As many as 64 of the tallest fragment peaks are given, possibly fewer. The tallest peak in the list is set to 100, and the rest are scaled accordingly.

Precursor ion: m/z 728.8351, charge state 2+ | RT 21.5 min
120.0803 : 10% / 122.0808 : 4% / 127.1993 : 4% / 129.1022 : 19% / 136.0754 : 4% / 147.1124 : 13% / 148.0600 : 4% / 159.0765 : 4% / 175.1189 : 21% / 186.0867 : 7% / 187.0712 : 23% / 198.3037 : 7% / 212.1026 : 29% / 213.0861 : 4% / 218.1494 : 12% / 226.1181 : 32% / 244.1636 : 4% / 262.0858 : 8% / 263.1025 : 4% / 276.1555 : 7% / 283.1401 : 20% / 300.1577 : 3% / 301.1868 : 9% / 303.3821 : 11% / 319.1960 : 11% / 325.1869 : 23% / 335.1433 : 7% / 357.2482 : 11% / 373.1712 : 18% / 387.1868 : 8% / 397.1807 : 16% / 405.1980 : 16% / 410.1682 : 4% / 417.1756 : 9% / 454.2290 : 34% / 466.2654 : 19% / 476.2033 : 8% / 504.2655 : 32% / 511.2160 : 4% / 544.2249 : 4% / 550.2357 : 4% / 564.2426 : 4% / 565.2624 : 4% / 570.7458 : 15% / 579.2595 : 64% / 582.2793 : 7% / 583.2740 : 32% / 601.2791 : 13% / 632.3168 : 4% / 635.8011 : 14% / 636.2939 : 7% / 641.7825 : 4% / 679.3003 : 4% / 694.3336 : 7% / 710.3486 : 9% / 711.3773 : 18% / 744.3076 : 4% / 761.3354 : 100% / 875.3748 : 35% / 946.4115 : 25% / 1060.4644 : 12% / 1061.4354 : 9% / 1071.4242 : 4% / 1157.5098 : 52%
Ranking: {"GELPNANPNSQC(cam)R": "secure"}
Formula: C57H93N21O22S
Calculated monoisotopic mass: 1455.6525 Da
Share of listed intensity explained: 56%
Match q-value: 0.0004
Observed mass: 1455.656 Da
Specificity: one end was not made by the enzyme
Residues the ladder does not order: G1-E2, P8-N9, S10-Q11
Interpreted peaks: 761.34 y6; 579.26 y10²⁺; 1157.51 y10; 875.37 y7; 454.23 int ELPN; 212.10 int PN; 946.41 y8; 187.07 b2; 325.19 int LPN; 175.12 y1; 283.14 int PNA; 397.18 int PNAN; 570.75 y10-NH3²⁺; 635.80 y11²⁺; 1060.46 y9; 582.28 b6; 335.14 y2; 186.09 int NA; 550.24 y4; 744.31 y6-NH3; 159.08 a2; 679.30 b7-NH3; 565.26 b6-NH3; 300.16 b3

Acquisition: Cleavage enzyme: trypsin. MS2 fragmentation method: HCD.